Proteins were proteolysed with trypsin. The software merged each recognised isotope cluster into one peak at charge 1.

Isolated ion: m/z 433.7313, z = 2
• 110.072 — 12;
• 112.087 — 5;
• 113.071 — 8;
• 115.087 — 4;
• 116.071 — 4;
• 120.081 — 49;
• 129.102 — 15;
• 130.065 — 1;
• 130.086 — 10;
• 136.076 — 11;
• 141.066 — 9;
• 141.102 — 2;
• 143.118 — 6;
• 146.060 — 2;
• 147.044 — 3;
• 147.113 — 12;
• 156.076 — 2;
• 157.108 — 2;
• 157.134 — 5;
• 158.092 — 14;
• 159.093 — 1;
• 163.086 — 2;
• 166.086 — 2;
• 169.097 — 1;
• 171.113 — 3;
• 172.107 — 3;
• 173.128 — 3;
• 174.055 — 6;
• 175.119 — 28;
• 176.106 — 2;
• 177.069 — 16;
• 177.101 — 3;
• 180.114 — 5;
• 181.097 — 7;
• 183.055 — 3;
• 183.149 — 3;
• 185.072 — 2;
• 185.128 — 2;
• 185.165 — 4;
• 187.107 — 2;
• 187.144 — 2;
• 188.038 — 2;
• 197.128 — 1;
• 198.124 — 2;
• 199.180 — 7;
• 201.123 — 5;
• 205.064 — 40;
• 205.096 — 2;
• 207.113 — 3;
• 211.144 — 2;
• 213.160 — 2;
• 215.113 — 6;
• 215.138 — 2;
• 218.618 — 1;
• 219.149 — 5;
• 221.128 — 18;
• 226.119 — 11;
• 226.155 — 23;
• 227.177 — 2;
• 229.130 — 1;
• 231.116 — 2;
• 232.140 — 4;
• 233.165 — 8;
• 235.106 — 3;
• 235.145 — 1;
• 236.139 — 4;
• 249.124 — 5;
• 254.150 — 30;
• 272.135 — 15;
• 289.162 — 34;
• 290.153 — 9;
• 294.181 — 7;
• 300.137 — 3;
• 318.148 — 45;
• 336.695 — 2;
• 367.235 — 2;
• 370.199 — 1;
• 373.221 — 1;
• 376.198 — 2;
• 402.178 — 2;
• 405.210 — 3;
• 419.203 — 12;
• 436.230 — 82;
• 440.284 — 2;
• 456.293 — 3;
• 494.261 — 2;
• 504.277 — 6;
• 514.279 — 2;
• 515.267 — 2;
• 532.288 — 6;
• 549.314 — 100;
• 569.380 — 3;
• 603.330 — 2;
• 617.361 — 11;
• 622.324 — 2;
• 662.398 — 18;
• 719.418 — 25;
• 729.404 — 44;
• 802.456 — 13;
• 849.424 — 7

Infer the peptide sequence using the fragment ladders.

The precursor is at m/z 433.7313, its charge is 2+, and its neutral mass is 865.448 Da.

Start at 19.018 (water plus a proton) and follow the y series from the C-terminus:
y1 175.119: +156.101 = R
y2 232.140: +57.021 = G
y3 289.162: +57.022 = G
y4 436.230: +147.068 = F
y5 549.314: +113.084 = L/I
y6 662.398: +113.084 = L/I
y7 719.418: +57.020 = G
From the final y ion to the whole peptide (MH+): 147.04 = M(+15.99)

b ladder (N-terminus first), start = proton (1.007):
b2 205.064: +204.057 = tentatively G + M(+15.99), order unknown
b3 318.148: +113.084 = L/I

The peptide comes out as M[+15.9949]GLLFGGR, calculated mass 865.448 Da. Caveat: nothing in these steps tells L from I.

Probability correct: 99%
Peaks accounted for:
| m/z | ion |
|---|---|
| 112.087 | immonium R-NH3 |
| 120.081 | immonium F |
| 141.066 | b2-CH4SO |
| 143.118 | internal GL-CO |
| 157.108 | y1-H2O |
| 158.092 | y1-NH3 |
| 171.113 | internal GL |
| 175.119 | y1 |
| 177.069 | a2 |
| 177.101 | internal FG-CO |
| 199.180 | internal LL-CO |
| 205.064 | b2 |
| 205.096 | internal FG |
| 215.113 | y2-NH3 |
| 218.618 | y4 2+ |
| 227.177 | internal LL |
| 232.140 | y2 |
| 254.150 | b3-CH4SO |
| 272.135 | y3-NH3 |
| 289.162 | y3 |
| 290.153 | a3 |
| 300.137 | b3-H2O |
| 318.148 | b3 |
| 367.235 | b4-CH4SO |
| 419.203 | y4-NH3 |
| 436.230 | y4 |
| 532.288 | y5-NH3 |
| 549.314 | y5 |
| 662.398 | y6 |
| 719.418 | y7 |